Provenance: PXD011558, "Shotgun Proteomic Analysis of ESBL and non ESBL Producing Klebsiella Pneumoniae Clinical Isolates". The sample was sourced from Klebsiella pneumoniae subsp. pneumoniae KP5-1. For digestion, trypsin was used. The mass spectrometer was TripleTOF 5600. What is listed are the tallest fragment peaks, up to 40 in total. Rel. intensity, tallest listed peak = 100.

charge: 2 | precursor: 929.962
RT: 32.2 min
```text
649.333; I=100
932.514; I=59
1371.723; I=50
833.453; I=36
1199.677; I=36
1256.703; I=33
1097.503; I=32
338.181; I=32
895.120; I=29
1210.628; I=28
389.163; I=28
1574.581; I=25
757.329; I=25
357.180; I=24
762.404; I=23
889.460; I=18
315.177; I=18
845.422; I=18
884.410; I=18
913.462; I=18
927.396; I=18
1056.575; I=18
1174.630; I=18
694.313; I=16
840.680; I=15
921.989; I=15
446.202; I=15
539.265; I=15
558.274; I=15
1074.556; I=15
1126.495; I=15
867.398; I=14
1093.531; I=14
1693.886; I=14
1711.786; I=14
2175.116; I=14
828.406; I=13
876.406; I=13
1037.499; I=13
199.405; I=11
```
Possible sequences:
  AAMDVDGPAVVAIPVDYR, very strong, 99%
Modifications: none | Calculated monoisotopic mass: 1857.9295 Da | Share of listed intensity explained: 53% | Backbone bonds with an ion: 10 of 17 | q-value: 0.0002
Fragment matches: 338.181 -> y2; 649.333 -> y5; 762.404 -> y6; 833.453 -> y7; 932.514 -> y8; 1199.677 -> y11; 1256.703 -> y12; 1371.723 -> y13; 389.163 -> b4; 757.329 -> b8; 927.396 -> b10; 1097.503 -> b12; 1210.628 -> b13